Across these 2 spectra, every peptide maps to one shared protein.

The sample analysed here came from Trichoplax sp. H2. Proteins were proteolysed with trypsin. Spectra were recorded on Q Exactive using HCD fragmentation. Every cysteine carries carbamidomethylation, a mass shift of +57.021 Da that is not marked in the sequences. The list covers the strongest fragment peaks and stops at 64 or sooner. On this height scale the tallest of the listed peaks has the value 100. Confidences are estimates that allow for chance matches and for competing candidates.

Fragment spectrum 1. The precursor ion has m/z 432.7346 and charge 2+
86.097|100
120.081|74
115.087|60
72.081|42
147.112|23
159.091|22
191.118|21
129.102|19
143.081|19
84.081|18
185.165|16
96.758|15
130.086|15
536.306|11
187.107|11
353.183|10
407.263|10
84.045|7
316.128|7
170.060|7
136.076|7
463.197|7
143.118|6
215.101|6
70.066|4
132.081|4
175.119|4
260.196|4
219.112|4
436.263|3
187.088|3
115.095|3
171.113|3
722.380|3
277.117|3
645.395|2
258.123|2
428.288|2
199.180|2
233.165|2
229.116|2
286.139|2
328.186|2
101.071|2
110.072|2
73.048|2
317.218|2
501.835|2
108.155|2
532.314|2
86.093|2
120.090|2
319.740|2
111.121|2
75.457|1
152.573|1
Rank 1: AAWEFIK (0.98)
Peak identities:
  86.097 immonium L/I
  120.081 immonium F
  115.087 a2
  147.112 y1
  159.091 immonium W
  129.102 y1-H2O
  143.081 b2
  84.081 immonium K-NH3
  130.086 y1-NH3
  536.306 y4
  353.183 y5-NH3++
  407.263 y3
  84.045 immonium E-H2O
  316.128 internal WE
  463.197 internal WEF
  260.196 y2
  722.380 y5
  277.117 internal EF
  258.123 internal AW

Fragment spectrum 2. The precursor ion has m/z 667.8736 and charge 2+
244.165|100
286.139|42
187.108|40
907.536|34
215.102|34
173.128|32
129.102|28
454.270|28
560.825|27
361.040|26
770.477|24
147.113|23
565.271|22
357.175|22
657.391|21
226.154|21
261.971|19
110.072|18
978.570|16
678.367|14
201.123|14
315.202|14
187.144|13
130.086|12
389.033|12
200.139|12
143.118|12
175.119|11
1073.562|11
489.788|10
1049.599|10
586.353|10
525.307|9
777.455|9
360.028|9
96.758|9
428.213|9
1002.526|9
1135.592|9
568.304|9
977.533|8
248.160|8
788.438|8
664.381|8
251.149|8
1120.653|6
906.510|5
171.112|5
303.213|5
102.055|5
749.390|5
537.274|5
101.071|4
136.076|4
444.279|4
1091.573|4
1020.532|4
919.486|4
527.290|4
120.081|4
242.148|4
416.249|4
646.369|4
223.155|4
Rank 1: DVAAAHIAGLTAPK (0.99)
Peak identities:
  244.165 y2
  286.139 b3
  187.108 a2
  907.536 y9
  215.102 b2
  129.102 y1-H2O
  454.270 y9++
  560.825 y12++
  770.477 y8
  147.113 y1
  565.271 b6
  357.175 b4
  657.391 y7
  226.154 y2-H2O
  110.072 immonium H
  978.570 y10
  315.202 y3
  130.086 y1-NH3
  143.118 internal VA-CO
  1073.562 b12-H2O
  489.788 y10++
  1049.599 y11
  586.353 y6
  525.307 y11++
  428.213 b5
  1002.526 b11-H2O
  251.149 internal HI
  1120.653 y12
  171.112 internal VA
  749.390 b8
  537.274 a6
  1091.573 b12
  1020.532 b11
  919.486 b10
  242.148 internal VAA
  416.249 y4
  223.155 internal HI-CO

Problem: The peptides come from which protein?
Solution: NAD-dependent epimerase/dehydratase domain-containing protein (TRIADDRAFT_52229, B3RM42, Trichoplax adhaerens).

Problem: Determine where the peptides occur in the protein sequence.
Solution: AAWEFIK (172-178), DVAAAHIAGLTAPK (235-248).

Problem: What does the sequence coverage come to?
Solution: Sequence coverage is 6% (21 of 357 residues).